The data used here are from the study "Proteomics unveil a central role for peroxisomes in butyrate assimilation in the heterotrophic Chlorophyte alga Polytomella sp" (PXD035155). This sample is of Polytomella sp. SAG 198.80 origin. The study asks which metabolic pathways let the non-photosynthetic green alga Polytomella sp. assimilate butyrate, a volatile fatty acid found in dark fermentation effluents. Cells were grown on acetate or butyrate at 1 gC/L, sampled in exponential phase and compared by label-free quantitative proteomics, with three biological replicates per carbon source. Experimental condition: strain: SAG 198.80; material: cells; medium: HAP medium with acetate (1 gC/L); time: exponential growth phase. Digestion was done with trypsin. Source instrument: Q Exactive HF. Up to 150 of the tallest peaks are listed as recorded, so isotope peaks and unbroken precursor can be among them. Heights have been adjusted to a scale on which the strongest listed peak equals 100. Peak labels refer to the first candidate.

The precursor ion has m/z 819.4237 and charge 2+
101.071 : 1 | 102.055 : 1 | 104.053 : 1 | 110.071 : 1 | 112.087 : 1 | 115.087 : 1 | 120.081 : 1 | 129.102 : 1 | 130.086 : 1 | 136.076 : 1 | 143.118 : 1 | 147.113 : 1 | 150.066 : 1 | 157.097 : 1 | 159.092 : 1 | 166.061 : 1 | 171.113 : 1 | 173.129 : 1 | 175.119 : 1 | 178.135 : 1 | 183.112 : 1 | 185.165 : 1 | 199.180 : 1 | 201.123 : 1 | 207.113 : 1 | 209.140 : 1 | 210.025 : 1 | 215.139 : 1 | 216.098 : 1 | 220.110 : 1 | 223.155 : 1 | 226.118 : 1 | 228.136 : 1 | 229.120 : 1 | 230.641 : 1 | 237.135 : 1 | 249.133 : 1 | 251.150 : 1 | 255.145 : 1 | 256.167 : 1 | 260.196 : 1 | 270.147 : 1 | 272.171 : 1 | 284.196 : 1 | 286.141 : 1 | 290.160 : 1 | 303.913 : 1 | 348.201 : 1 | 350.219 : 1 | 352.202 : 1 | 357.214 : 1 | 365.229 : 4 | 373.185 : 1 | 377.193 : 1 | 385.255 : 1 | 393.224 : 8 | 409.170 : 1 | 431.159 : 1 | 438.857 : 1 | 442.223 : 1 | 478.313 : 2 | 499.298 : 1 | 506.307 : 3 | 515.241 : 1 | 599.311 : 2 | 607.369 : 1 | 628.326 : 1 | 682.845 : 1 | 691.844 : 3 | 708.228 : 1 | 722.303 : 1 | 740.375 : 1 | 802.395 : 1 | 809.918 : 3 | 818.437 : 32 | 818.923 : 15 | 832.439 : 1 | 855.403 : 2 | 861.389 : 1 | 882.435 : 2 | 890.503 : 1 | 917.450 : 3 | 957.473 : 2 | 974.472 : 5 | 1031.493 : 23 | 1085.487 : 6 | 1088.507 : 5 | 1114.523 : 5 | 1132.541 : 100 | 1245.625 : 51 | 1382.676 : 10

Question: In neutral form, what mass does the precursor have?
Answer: 1636.833 Da, the result of (m/z minus 1.00728) times 2.

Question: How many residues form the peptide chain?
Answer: It has 16 residues.

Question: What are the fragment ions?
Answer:
- 175.119: y1
- 272.171: y2
- 385.255: y3
- 499.298: y4
- 917.450: y8
- 974.472: y9
- 1031.493: y10
- 1132.541: y11
- 1245.625: y12
- 1382.676: y13
- 691.844: y13^2
- 157.097: b2
- 256.167: b3
- 393.224: b4
- 506.307: b5
- 255.145: y2-NH3
- 1114.523: y11-H2O
- 682.845: y13-H2O^2
- 129.102: a2
- 365.229: a4
- 478.313: a5
- 209.140: internal VH-CO
- 215.139: internal IT
- 216.098: internal TGG
- 223.155: internal HI-CO
- 228.136: internal NI
- 237.135: internal VH
- 251.150: internal HI
- 350.219: internal VHI
- 102.055: imm E
- 104.053: imm M
- 110.071: imm H
- 112.087: imm R-NH3

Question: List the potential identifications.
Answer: GVVHITGGGMTENIPR - firm, 99%

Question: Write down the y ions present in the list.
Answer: y1, y2, y3, y4, y8, y9, y10, y11, y12 and y13.

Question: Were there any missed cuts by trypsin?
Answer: The peptide contains none.

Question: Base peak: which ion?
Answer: Peak at m/z 1132.541, assigned y11: the last 11 residues (TGGGMTENIPR), charge 1+.

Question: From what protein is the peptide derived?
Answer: Phosphoribosylformylglycinamidine cyclo-ligase (PPAR00522_LOCUS17058, A0A7S0VJZ2, Polytomella parva), residues 268 to 283.